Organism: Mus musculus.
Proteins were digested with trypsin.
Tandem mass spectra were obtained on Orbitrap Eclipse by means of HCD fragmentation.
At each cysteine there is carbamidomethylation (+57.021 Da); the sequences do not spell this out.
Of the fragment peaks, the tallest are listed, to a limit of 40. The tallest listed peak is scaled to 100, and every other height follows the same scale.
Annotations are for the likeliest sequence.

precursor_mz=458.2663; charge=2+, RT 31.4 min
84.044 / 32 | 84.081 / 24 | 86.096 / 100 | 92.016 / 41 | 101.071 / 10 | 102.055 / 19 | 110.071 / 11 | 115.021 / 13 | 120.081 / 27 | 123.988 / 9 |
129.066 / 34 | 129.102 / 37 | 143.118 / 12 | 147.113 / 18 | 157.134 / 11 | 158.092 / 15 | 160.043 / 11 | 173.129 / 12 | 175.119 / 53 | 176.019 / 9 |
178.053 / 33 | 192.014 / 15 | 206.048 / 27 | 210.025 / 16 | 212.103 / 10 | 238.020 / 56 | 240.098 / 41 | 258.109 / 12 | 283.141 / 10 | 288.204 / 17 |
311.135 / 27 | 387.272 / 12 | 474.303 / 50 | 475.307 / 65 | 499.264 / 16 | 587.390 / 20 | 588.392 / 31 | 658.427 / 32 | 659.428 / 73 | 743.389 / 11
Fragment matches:
mz,ion
175.12,y1 +R
288.20,y2 +L
387.27,y3 +V
474.30,y4 +S
587.39,y5 +L
658.43,y6 +A
258.11,b2 +EQ
158.09,y1-NH3
240.10,b2-H2O
311.14,b3-H2O
102.06,a1
84.04,E-H2O immonium
86.10,L/I immonium
101.07,Q immonium
Peptide: EQALSVLR
Match confidence: 99%
Mods: none
Theoretical neutral mass: 914.5185 Da
Precursor mass error: -0.5 ppm
Share of listed intensity explained: 41%
Cleavages seen: 6 of 7
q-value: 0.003
Organism: Mus musculus